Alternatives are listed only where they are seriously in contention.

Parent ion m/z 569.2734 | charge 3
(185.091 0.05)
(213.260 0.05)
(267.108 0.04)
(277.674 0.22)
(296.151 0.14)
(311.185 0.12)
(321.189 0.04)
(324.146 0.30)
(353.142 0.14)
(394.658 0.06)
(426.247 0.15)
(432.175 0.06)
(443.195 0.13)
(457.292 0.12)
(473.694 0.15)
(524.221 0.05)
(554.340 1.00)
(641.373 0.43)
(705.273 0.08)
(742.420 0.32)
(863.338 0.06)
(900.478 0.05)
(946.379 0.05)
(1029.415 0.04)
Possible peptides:
1. HWHEDTGTTSPGRPK (0.99)
Formula: C73H108N24O24 | Calculated mass: 1704.7968 Da | Precursor error: +0.9 ppm | Matched intensity: 93% | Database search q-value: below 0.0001 | Measured neutral mass: 1704.798 Da | Residues whose order the peaks leave open: H1-W2, H3-D5, T6-G7, G12-K15
Ion assignments:
(185.091 0.05) (SP internal)
(213.260 0.05) (unknown)
(267.108 0.04) (HE internal)
(277.674 0.22) (y5++)
(296.151 0.14) (a2+)
(311.185 0.12) (PGR internal)
(321.189 0.04) (y6++)
(324.146 0.30) (b2+)
(353.142 0.14) (b5++)
(394.658 0.06) (b6-H2O++)
(426.247 0.15) (unknown)
(432.175 0.06) (b7++)
(443.195 0.13) (b3-H2O+)
(457.292 0.12) (y4+)
(473.694 0.15) (b8-H2O++)
(524.221 0.05) (b9-H2O++)
(554.340 1.00) (y5+)
(641.373 0.43) (y6+)
(705.273 0.08) (b5+)
(742.420 0.32) (y7+)
(863.338 0.06) (b7+)
(900.478 0.05) (unknown)
(946.379 0.05) (b8-H2O+)
(1029.415 0.04) (unknown)

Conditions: In terms of species, the sample is from Microbacterium sp. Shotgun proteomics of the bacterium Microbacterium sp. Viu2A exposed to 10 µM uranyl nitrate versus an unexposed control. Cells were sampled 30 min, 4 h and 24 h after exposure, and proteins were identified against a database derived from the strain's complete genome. The sample: strain: Viu2A. Protease for the digest: trypsin. These spectra were measured on Q Exactive HF.